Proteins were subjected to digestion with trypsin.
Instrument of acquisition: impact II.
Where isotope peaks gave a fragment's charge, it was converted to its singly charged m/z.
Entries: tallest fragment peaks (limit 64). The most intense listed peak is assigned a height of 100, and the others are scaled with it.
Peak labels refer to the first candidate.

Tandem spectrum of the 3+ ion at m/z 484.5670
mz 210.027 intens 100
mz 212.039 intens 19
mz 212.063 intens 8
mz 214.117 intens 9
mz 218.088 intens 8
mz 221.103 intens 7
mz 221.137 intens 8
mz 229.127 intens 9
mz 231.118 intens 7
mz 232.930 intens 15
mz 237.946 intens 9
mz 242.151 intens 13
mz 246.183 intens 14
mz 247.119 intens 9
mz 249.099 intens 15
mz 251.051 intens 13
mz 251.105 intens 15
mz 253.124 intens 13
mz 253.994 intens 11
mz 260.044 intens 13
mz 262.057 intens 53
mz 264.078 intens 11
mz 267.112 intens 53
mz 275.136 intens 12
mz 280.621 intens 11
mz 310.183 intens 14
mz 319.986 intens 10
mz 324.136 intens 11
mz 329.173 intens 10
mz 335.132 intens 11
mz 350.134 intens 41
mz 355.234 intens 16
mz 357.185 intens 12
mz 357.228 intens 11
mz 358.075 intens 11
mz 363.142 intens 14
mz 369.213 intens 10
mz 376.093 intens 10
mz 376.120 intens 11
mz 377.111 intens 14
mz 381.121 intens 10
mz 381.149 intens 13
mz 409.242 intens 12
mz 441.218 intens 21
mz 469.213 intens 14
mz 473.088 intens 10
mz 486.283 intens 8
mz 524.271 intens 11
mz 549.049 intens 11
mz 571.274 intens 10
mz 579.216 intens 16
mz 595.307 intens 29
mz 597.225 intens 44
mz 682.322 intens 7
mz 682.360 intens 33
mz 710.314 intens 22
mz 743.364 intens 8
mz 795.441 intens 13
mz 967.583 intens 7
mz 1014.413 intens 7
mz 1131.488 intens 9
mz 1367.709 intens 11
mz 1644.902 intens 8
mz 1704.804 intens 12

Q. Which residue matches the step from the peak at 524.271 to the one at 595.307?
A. Peak-to-peak difference 71.036; matches alanine (A), residue mass 71.037.

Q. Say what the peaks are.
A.
246.183: y2 +VK
409.242: y3 +Y
524.271: y4 +D
595.307: y5 +A
267.112: b2 +EH
381.149: b3 +N
597.225: b5 +TD
710.314: b6 +L
249.099: b2-H2O
363.142: b3-H2O
579.216: b5-H2O
350.134: ADY internal

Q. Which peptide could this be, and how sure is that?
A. EHNTDLFADYVK (very strong, 99%)

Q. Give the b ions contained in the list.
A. b2, b3, b5 and b6.